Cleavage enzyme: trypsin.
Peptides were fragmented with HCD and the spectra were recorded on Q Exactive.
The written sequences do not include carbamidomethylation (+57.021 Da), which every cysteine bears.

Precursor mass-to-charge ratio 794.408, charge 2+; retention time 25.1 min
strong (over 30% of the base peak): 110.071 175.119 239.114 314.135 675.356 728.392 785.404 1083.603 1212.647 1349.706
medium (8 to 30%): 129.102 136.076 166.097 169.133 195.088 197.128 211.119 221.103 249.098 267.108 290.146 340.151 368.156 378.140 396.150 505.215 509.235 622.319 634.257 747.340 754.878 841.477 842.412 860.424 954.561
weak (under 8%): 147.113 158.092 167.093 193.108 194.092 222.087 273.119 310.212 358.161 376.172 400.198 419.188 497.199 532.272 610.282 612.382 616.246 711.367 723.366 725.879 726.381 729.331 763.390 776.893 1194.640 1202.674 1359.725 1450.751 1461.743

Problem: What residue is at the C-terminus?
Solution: It is arginine (R).

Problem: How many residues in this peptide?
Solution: It has 13 residues.

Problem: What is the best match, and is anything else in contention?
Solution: HTHEELIPVLEDR
Match probability: 99%

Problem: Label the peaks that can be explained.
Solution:
mz,ion
175.119,y1 +R
290.146,y2 +D
419.188,y3 +E
532.272,y4 +L
728.392,y6 +PV
841.477,y7 +I
954.561,y8 +L
1083.603,y9 +E
1212.647,y10 +E
1349.706,y11 +H
675.356,y11^2
1450.751,y12 +T
725.879,y12^2
239.114,b2 +HT
376.172,b3 +H
505.215,b4 +E
634.257,b5 +E
747.340,b6 +L
860.424,b7 +I
158.092,y1-NH3
273.119,y2-NH3
711.367,y6-NH3
1194.640,y10-H2O
221.103,b2-H2O
358.161,b3-H2O
616.246,b5-H2O
729.331,b6-H2O
842.412,b7-H2O
211.119,a2
785.404,parent-H2O^2
169.133,internal PV-CO
197.128,internal PV
249.098,internal HE-H2O
267.108,internal HE
310.212,internal IPV
368.156,internal THE
378.140,internal HEE-H2O
396.150,internal HEE
497.199,internal THEE
509.235,internal HEEL
110.071,Imm-H
726.381,y12^2 M+1